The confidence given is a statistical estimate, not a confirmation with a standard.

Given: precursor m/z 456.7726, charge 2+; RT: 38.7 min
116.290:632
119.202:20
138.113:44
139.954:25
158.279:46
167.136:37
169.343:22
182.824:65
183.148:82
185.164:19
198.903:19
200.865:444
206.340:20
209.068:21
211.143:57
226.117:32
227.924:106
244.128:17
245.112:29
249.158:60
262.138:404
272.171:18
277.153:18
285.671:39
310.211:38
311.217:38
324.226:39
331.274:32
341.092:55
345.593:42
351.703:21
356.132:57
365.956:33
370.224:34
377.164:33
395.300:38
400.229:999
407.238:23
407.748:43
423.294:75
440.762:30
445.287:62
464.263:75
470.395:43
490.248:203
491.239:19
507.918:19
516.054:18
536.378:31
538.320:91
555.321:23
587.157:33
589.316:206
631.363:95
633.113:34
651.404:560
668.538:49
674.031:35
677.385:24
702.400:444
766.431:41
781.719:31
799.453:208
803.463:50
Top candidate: LPVVQ[Deamidated]VEK [85%]
Molecular formula: C42H73N9O13
Calculated mass: 911.5328 Da
Explained intensity: 31%
Bond coverage: 5 of 7
From protein: PCI domain-containing protein (101735320, A0A8R2G7Z2)
Measured neutral mass: 911.531 Da
Residues the ladder does not order: V4-Q5, V6-E7
Identified fragments:
116.290:632 "?"
119.202:20 "?"
138.113:44 "?"
139.954:25 "?"
158.279:46 "?"
167.136:37 "?"
169.343:22 "?"
182.824:65 "?"
183.148:82 "a2"
185.164:19 "?"
198.903:19 "?"
200.865:444 "?"
206.340:20 "?"
209.068:21 "?"
211.143:57 "b2"
226.117:32 "?"
227.924:106 "?"
244.128:17 "?"
245.112:29 "?"
249.158:60 "?"
262.138:404 "?"
272.171:18 "?"
277.153:18 "?"
285.671:39 "?"
310.211:38 "b3"
311.217:38 "?"
324.226:39 "?"
331.274:32 "?"
341.092:55 "?"
345.593:42 "?"
351.703:21 "y6^2+"
356.132:57 "?"
365.956:33 "?"
370.224:34 "?"
377.164:33 "?"
395.300:38 "?"
400.229:999 "y7^2+"
407.238:23 "?"
407.748:43 "?"
423.294:75 "?"
440.762:30 "?"
445.287:62 "?"
464.263:75 "?"
470.395:43 "?"
490.248:203 "?"
491.239:19 "?"
507.918:19 "?"
516.054:18 "?"
536.378:31 "?"
538.320:91 "b5"
555.321:23 "?"
587.157:33 "?"
589.316:206 "?"
631.363:95 "?"
633.113:34 "?"
651.404:560 "?"
668.538:49 "?"
674.031:35 "?"
677.385:24 "?"
702.400:444 "y6"
766.431:41 "b7"
781.719:31 "?"
799.453:208 "y7"
803.463:50 "?"

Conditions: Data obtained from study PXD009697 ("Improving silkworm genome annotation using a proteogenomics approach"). Biological source: Bombyx mori. The digestion used trypsin. The instrument was LTQ Orbitrap.